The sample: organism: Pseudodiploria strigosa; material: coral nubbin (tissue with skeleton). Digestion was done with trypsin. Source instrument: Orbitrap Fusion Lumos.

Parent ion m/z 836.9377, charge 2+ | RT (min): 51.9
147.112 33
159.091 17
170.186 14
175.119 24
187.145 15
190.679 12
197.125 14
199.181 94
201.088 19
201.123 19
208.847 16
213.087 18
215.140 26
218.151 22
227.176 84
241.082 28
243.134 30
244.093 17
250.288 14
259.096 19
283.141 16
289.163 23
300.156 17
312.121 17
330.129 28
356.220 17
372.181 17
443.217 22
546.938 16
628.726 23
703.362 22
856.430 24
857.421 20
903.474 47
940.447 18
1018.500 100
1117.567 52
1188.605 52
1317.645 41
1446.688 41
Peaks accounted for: 147.112 (y1 +K), 218.151 (y2 +A), 703.362 (y6), 903.474 (y8 +SL), 1018.500 (y9 +D), 1117.567 (y10 +V), 1188.605 (y11 +A), 1317.645 (y12 +E), 1446.688 (y13 +E), 227.176 (b2 +IL), 356.220 (b3 +E), 857.421 (b8), 201.123 (y2-17), 199.181 (a2), 201.088 (internal EA), 215.140 (internal LE-28), 243.134 (internal LE), 244.093 (internal NE), 300.156 (internal EAV), 330.129 (internal EEA)
Best hit: ILEEAVDSLNEEIAK
How sure: 99%
Formula: C72H121N17O28; Explained intensity: 68%; Neutral mass: 1671.861 Da; Residues whose order the peaks leave open: N10-I13